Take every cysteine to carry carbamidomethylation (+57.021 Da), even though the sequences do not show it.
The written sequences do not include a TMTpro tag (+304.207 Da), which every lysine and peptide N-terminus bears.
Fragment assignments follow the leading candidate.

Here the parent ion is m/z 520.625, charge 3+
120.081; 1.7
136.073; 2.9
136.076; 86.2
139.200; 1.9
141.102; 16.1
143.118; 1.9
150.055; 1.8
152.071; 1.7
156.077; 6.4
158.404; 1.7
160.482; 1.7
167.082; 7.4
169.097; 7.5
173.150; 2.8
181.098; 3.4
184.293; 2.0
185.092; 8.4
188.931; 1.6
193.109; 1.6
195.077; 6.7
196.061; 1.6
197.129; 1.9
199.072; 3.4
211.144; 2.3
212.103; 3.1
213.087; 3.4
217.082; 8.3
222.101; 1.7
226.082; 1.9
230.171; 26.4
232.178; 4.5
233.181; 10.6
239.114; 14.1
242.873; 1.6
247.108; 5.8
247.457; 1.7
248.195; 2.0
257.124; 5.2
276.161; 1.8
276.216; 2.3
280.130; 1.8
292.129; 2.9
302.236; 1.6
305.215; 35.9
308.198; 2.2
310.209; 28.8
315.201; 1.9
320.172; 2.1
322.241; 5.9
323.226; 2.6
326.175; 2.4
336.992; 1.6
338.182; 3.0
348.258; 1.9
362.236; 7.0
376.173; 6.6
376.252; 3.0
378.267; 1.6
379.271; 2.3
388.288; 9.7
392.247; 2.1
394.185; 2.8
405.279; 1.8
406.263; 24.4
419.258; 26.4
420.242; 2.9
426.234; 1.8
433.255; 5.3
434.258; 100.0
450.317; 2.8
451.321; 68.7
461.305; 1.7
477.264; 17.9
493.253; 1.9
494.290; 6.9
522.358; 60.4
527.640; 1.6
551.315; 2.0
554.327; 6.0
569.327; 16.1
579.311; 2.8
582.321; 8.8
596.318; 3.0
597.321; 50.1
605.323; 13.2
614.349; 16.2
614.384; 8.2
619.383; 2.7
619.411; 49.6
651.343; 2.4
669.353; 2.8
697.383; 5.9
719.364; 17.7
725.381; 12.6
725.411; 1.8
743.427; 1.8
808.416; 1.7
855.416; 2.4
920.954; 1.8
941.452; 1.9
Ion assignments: [(451.321, "y_1+"), (522.358, "y_2+"), (619.411, "y_3+"), (310.209, "y_3++"), (434.258, "b_1+"), (597.321, "b_2+"), (725.381, "b_3+"), (941.452, "b_5+"), (579.311, "b_2-H2O+"), (808.416, "b_4-H2O+"), (406.263, "a_1+"), (569.327, "a_2+"), (697.383, "a_3+"), (141.102, "int. PA-CO"), (169.097, "int. PA"), (185.092, "int. DP-CO"), (199.072, "int. TD-H2O"), (213.087, "int. DP"), (217.082, "int. TD"), (292.129, "int. YQ"), (136.076, "immonium Y"), (305.215, "intact tag")]
ID: EYQTDPAK - good
PTMs: only the fixed ones
Chemical formula: C57[13C]14H112N12[15N]4O22
Theoretical neutral mass: 1558.8488 Da
Explained intensity: 62%
Backbone bonds with an ion: 6 of 7
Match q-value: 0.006
From protein: Protein unc-13 homolog A (Unc13a, Q62768)
Residues: 1035-1042
Observed mass: 1558.853 Da
Stretches of unproven order: T4-D5

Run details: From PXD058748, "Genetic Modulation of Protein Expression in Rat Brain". The sample derives from Rattus norvegicus. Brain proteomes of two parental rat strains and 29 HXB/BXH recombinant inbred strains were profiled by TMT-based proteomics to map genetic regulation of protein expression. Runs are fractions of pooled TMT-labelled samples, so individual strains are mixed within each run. Sample details: material: whole brain. Digestion protease: trypsin. MS instrument: Orbitrap Fusion | fragmentation: HCD.